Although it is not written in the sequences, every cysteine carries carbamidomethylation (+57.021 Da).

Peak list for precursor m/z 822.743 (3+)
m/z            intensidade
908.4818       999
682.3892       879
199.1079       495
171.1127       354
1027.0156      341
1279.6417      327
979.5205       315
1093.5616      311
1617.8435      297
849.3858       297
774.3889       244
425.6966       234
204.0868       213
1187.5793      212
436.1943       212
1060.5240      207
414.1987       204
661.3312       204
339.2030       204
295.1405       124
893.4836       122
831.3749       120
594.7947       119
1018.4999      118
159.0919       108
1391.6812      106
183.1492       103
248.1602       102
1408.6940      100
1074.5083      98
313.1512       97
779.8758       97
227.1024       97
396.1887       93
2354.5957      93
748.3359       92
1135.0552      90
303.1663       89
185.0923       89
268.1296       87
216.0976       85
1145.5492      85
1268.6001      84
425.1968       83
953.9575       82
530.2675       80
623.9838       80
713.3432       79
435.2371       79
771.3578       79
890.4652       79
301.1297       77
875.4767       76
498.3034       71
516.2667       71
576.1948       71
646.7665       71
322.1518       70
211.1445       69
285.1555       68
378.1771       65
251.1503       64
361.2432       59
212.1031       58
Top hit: TPSQPNSHPIQWNAPEPSHITK, 99%
Formula: C109H164N32O34 | Theoretical neutral mass: 2465.2088 Da | Intensity explained: 75% | Bond coverage: 12 of 21 | Source protein: Fibronectin (Fn1, P11276) | Residues: 619-640 | Protein's organism: Mus musculus | Observed mass: 2465.207 Da
Identified fragments: 908.4818 -> y8, 682.3892 -> y6, 199.1079 -> b2, 171.1127 -> a2, 1027.0156 -> y18++, 1279.6417 -> y11, 979.5205 -> y9, 1093.5616 -> y10, 1617.8435 -> y14, 849.3858 -> b8, 1187.5793 -> b11, 436.1943 -> internal PNSH, 414.1987 -> b4, 661.3312 -> internal PEPSHI, 339.2030 -> internal PIQ, 295.1405 -> internal PSQ-H2O, 831.3749 -> b8-H2O, 1018.4999 -> y18-NH3++, 159.0919 -> Imm-W, 183.1492 -> internal PI-CO, 248.1602 -> y2, 313.1512 -> internal PSQ, 779.8758 -> b14++, 227.1024 -> internal PE, 396.1887 -> b4-H2O, 185.0923 -> internal PS, 268.1296 -> b3-H2O, 216.0976 -> internal SQ, 425.1968 -> b8++, 530.2675 -> b10++, 435.2371 -> internal SHPI, 771.3578 -> b14-NH3++, 890.4652 -> y8-H2O, 301.1297 -> internal WN, 498.3034 -> y4, 322.1518 -> internal SHP, 211.1445 -> internal PI, 251.1503 -> internal HI, 361.2432 -> y3, 212.1031 -> internal PN

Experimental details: Undigested sample; no protease applied. The spectra were recorded on Q Exactive.